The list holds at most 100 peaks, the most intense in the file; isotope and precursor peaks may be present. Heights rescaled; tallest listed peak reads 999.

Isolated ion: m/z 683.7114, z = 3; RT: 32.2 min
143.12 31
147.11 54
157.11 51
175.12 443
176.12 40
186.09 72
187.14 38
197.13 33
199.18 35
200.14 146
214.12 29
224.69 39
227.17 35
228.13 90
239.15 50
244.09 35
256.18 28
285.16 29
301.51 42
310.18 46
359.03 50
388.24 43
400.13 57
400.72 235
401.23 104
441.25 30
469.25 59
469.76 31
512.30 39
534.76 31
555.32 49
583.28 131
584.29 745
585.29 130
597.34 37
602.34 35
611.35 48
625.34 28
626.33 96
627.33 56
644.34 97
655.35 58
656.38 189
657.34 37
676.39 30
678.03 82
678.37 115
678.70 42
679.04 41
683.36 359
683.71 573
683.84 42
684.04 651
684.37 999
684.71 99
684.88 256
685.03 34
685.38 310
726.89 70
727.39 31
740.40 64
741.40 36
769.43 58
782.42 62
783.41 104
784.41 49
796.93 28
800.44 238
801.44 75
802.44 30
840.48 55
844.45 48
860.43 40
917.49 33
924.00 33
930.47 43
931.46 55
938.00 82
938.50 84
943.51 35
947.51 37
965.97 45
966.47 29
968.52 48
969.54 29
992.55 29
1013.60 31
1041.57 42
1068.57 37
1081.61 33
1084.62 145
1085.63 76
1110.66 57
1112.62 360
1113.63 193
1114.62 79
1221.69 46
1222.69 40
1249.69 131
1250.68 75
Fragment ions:
y1-18	157.11
y1	175.12
y1 13C	176.12
int(PV)	197.13
a2	200.14
int(NV)	214.12
b2	228.13
int(VR)	256.18
b7-18^2	388.24
y7^2	400.72
y7^2 13C	401.23
b4	441.25
y8^2	469.25
y8^2 13C	469.76
b9-18^2	512.30
b5	597.34
y5	602.34
b11^2	625.34
b6-18	676.39
parent-17^3	678.03
y12^2	678.37
parent^3	683.71
parent^3 13C	684.04
y6-18	685.38
y13^2	726.89
y13^2 13C	727.39
y7-18	782.42
y7-17	783.41
y7-17 13C	784.41
y7	800.44
y7 13C	801.44
y7 13C2	802.44
b17^2	938.00
b17^2 13C	938.50
b9	1041.57
a10	1084.62
a10 13C	1085.63
b10	1112.62
b10 13C	1113.63
a11	1221.69
a11 13C	1222.69
b11	1249.69
Leading candidate: NLNVRPVFTAHPTEAARR, confident
PTMs: none; Error: +4.7 ppm; Matched intensity: 50%; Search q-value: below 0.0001; Protein: Phosphoenolpyruvate carboxylase (ppc, A0ABY6I6E5)

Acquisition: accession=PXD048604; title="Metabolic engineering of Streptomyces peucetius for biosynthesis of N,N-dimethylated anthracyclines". The origin of the sample is Streptomyces peucetius subsp. caesius. Biomass lysed in SDS buffer, chloroform-methanol precipitation, RapiGest, DTT/iodoacetamide, trypsin digestion, StageTip C18 desalting; nanoLC (HSS T3 C18) on Q Exactive HF, positive DDA, MaxQuant LFQ. Proteins were proteolysed with trypsin. Spectra were recorded on Q Exactive HF using HCD fragmentation.